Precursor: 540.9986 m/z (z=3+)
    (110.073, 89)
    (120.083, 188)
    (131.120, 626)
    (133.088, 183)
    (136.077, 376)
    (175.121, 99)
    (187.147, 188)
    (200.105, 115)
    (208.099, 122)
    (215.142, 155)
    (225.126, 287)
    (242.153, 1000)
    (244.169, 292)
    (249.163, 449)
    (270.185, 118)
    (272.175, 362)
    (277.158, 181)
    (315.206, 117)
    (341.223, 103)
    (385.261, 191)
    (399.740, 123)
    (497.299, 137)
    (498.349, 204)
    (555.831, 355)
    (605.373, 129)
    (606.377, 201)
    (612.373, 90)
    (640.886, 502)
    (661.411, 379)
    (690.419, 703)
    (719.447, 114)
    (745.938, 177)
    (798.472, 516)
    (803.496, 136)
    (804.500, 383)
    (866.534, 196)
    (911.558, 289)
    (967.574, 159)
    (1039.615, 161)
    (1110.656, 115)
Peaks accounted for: y1 = 175.12, y2 = 272.18, y3 = 385.26, y4 = 498.35, y5 = 661.41, y6 = 798.47, y6(2+) = 399.74, y7 = 911.56, y8 = 1039.62, y9 = 1110.66, y9(2+) = 555.83, y10(2+) = 612.37, y11(2+) = 640.89, y12(2+) = 690.42, b2 = 242.15, b3 = 341.22, y13-NH3(2+) = 745.94, b2-NH3 = 225.13, int(AQ) = 200.11, int(YL-CO) = 249.16, int(VGL) = 270.19, int(YL) = 277.16, immonium H = 110.07, immonium Y = 136.08
Peptide matches:
- LQVGLAQLHYLLPR (0.99)
Molecular formula: C76H125N21O18
Theoretical neutral mass: 1619.9511 Da
Precursor error: +14.1 ppm
Share of listed intensity explained: 68%
Source protein: GTPase HflX (hflX, A0AAW9JRV4)
Location: 123-136
Protein's organism: Carnobacterium maltaromaticum
Stretches of unproven order: L1-Q2

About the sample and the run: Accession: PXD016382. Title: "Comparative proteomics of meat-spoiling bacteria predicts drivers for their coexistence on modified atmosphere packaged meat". Conditions of this sample: material: bacterial cells; medium: meat simulation medium; time: exponential growth phase. The protease here was trypsin. Setup: Q Exactive HF-X, HCD.